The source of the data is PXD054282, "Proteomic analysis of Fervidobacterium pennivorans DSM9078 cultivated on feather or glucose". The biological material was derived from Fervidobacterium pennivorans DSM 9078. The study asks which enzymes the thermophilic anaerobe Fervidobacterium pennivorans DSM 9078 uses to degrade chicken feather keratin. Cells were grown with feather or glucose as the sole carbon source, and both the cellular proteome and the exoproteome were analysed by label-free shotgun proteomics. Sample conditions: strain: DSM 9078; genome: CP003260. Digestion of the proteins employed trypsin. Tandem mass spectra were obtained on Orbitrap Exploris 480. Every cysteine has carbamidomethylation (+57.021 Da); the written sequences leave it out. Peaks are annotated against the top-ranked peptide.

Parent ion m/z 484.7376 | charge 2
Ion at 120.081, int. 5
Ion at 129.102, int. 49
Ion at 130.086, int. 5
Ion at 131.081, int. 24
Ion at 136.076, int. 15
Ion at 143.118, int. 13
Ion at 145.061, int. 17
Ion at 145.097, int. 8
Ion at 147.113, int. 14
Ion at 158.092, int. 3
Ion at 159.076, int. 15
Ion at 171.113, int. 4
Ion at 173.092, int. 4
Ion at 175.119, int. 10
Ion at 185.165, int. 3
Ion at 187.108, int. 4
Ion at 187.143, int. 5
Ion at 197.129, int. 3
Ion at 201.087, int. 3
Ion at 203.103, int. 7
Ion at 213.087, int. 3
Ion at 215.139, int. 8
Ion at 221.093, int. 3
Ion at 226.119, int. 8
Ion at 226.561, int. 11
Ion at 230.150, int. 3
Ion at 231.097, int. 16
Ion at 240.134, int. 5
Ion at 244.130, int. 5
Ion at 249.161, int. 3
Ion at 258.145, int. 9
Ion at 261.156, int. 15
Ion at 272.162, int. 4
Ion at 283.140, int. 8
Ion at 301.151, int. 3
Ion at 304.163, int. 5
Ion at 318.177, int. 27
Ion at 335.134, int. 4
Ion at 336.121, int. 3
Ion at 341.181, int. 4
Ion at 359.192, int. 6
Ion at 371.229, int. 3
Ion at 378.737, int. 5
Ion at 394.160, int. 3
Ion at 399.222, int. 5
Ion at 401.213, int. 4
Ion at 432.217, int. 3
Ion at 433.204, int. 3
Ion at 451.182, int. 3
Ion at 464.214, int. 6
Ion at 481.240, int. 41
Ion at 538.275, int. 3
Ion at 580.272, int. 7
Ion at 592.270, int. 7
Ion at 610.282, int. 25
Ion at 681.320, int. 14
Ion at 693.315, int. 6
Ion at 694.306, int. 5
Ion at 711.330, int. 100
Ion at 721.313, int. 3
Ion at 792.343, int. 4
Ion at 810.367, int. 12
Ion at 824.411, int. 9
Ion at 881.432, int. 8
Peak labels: 129.102 -> y1-H2O, 130.086 -> y1-NH3, 136.076 -> imm. Y, 143.118 -> internal-GI-CO, 145.061 -> b2, 147.113 -> y1, 171.113 -> internal-GI, 187.143 -> internal-IT-CO, 197.129 -> internal-IT-H2O, 203.103 -> internal-TE-CO, 213.087 -> internal-TE-H2O, 215.139 -> internal-IT, 221.093 -> internal-YG, 230.150 -> a3, 231.097 -> internal-TE, 240.134 -> b3-H2O, 244.130 -> y2-NH3, 258.145 -> b3, 261.156 -> y2, 272.162 -> internal-GIT, 301.151 -> y3-NH3, 318.177 -> y3, 335.134 -> internal-YGN, 341.181 -> b4-H2O, 359.192 -> b4, 394.160 -> internal-TEY, 432.217 -> y8-H2O++, 451.182 -> internal-TEYG, 464.214 -> y4-NH3, 481.240 -> y4, 592.270 -> y5-H2O, 610.282 -> y5, 693.315 -> y6-H2O, 694.306 -> y6-NH3, 711.330 -> y6, 824.411 -> y7, 881.432 -> y8
ID: SGITEYGNK 0.99
Chemical formula: C41H65N11O16; Calculated monoisotopic mass: 967.4611 Da; Explained intensity: 72%; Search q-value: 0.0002; Precursor neutral mass: 967.461 Da